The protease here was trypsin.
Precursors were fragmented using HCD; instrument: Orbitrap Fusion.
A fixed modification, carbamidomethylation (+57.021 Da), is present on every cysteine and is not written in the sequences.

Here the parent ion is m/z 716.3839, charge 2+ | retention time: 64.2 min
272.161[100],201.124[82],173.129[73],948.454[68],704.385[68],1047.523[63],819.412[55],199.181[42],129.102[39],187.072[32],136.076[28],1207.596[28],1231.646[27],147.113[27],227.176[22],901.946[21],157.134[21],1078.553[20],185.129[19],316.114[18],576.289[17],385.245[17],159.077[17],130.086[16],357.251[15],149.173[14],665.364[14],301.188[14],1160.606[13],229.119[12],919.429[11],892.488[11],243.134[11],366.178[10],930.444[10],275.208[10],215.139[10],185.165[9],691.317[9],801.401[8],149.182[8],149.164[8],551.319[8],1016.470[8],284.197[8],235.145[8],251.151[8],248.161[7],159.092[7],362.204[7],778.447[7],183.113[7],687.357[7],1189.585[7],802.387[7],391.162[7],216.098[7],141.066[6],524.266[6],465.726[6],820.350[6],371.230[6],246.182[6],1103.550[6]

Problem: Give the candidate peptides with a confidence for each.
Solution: TVAIVEN[Deamidated]GSWARK [almost certain, 99%]

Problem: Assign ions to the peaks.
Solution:
147.113 y1+
704.385 y6+
819.412 y7+
948.454 y8+
1047.523 y9+
524.266 y9++
1160.606 y10+
1231.646 y11+
201.124 b2+
272.161 b3+
385.245 b4+
129.102 y1-H2O+
130.086 y1-NH3+
687.357 y6-NH3+
801.401 y7-H2O+
802.387 y7-NH3+
930.444 y8-H2O+
465.726 y8-H2O++
183.113 b2-H2O+
173.129 a2+
357.251 a4+
157.134 AI-CO internal
185.129 AI internal
229.119 VE internal
284.197 VAI internal
159.092 immonium W

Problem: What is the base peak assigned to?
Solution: The signal at m/z 272.161 is annotated b3+: the first 3 residues (TVA), charge 1+.

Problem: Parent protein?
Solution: Metallo-beta-lactamase domain protein (HMPREF0397_1186, D5RDA1), residues 343 to 355.